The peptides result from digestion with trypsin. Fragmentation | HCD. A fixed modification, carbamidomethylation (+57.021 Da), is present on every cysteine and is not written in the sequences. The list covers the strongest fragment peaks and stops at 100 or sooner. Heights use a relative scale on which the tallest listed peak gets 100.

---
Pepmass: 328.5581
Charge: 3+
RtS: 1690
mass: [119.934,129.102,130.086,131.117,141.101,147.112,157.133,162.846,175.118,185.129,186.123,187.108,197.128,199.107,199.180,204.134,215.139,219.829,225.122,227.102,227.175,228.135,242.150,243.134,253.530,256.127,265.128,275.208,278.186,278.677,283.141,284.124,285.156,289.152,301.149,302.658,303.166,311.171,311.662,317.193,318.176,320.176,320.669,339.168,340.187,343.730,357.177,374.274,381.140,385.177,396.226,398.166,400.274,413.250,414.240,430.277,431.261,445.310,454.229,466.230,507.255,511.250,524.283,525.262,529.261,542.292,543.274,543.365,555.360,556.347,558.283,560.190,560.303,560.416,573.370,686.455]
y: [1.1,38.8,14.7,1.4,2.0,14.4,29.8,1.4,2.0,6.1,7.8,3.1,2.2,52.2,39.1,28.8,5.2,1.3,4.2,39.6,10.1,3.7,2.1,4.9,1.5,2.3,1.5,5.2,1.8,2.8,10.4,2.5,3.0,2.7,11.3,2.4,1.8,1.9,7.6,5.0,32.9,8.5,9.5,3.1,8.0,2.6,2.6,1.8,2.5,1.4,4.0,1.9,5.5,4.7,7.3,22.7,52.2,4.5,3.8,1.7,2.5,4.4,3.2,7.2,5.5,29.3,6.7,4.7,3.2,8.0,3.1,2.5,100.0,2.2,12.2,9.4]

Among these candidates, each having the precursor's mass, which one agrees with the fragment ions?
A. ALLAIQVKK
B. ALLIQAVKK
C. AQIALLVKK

B, i.e. ALLIQAVKK.

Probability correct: 99%
Peak labels: 129.102 y1-H2O; 157.133 a2; 130.086 y1-NH3; 147.112 y1; 573.370 y5; 686.455 y6; 556.347 y5-NH3; 185.129 b2; 400.274 y7²⁺; 275.208 y2; 445.310 y4; 278.677 y5-NH3²⁺; 343.730 y6²⁺; 374.274 y3